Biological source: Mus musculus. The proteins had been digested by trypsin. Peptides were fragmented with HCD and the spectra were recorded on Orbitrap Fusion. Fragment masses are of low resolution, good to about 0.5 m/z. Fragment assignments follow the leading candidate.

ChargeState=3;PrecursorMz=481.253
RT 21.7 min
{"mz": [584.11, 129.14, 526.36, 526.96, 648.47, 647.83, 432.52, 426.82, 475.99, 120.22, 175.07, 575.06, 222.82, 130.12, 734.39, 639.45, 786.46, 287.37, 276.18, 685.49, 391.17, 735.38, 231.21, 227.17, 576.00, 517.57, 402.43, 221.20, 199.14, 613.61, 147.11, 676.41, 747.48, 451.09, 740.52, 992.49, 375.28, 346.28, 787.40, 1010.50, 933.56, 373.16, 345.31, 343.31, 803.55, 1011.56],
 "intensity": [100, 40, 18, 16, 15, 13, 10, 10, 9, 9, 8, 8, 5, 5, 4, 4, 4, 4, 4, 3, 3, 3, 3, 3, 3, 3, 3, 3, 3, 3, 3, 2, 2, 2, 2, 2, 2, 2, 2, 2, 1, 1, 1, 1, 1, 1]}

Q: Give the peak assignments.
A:
m/z 175.07: y1 +R
m/z 222.82: y3 2+ +LR
m/z 287.37: y4 2+ +E
m/z 402.43: y6 2+ +TE
m/z 475.99: y7 2+ +F
m/z 526.36: y8 2+ +T
m/z 584.11: y9 2+ +D
m/z 647.83: y10 2+ +K
m/z 432.52: y10 3+
m/z 276.18: b2 +FK
m/z 391.17: b3 +D
m/z 786.46: y6-NH3
m/z 120.22: Imm-F
m/z 787.40: y6-NH3 13C

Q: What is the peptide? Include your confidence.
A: FKDTFTEELRR (prob. 0.99)